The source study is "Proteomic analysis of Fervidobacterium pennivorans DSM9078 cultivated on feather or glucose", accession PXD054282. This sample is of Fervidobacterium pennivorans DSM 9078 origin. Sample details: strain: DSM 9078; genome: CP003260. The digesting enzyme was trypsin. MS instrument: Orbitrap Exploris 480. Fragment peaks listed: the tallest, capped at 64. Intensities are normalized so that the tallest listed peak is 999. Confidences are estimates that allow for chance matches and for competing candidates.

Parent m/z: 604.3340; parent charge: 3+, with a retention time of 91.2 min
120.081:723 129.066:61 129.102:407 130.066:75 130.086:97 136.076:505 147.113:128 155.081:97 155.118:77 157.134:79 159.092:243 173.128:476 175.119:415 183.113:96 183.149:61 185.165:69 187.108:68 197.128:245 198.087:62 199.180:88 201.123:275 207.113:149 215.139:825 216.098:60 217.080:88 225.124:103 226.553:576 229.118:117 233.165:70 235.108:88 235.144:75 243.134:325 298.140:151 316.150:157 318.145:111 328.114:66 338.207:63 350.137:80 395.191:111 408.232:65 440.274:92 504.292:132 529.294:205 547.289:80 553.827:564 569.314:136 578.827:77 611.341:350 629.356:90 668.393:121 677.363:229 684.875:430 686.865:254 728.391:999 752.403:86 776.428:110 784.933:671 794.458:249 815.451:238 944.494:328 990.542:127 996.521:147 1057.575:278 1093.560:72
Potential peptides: {"ELLSFDVGRPVFYLR": 0.99}
Modifications: none | Chemical formula: C86H131N21O22 | Theoretical neutral mass: 1809.9778 Da | Cleavages seen: 8 of 14 | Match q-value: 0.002 | Source protein: Reverse gyrase (rgy, H9UDK4) | Neutral mass: 1809.980 Da | Residues whose order the peaks leave open: E1-L2, G8-R9, P10-L14
Marked peaks:
imm(F): 120.08
imm(Y): 136.08
internal LS-CO: 173.13
y1: 175.12
internal LS-H2O: 183.11
internal PV: 197.13
internal LS: 201.12
internal SF-CO: 207.11
a2: 215.14
b2-H2O: 225.12
internal SF: 235.11
b2: 243.13
b3-H2O: 338.21
internal SFD: 350.14
y8^2+: 504.29
y9^2+: 553.83
y10^2+: 611.34
y11^2+: 684.88
y12^2+: 728.39
y13^2+: 784.93
y6: 794.46